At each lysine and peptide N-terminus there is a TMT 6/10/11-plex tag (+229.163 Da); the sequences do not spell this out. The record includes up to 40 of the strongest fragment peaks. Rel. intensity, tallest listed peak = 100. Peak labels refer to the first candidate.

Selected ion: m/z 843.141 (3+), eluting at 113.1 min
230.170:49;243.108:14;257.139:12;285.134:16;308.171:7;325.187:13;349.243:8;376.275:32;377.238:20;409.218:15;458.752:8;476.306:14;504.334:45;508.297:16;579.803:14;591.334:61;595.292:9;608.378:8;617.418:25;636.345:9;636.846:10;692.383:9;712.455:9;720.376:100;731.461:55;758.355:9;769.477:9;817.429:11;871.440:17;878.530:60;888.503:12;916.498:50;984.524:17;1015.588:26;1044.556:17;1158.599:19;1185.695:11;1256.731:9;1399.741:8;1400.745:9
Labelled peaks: y1 at 376.275, y2 at 504.334, y3 at 617.418, y4 at 731.461, y5 at 878.530, y6 at 1015.588, y6^2 at 508.297, y8 at 1185.695, y9 at 1256.731, b1 at 377.238, b2 at 476.306, b3 at 591.334, b4 at 720.376, b5 at 817.429, b6 at 916.498, b7 at 1044.556, b8 at 1158.599, b11 at 1399.741, a1 at 349.243, a4 at 692.383, a6 at 888.503, internal QN at 243.108, internal HF-CO at 257.139, internal HF at 285.134, internal GLH at 308.171, internal PVQ at 325.187, cleaved tag at 230.170, b11 13C at 1400.745
Peptide candidates:
1. FVDEPVQNLAGLHFNIQK (99%)
Calculated mass: 2526.4000 Da
Bonds covered: 17 of 17
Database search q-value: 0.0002
Order not fixed by the main ion series: none

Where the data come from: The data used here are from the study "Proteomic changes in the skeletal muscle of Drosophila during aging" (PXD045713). The sample comes from Drosophila melanogaster. The sample: run type: fraction series; strain: w1118; material: thorax (skeletal muscle), male; mixed conditions: age 1 week and 8 weeks; fraction: 1. Digestion protease: trypsin. How were the spectra acquired? On Orbitrap Fusion, using HCD.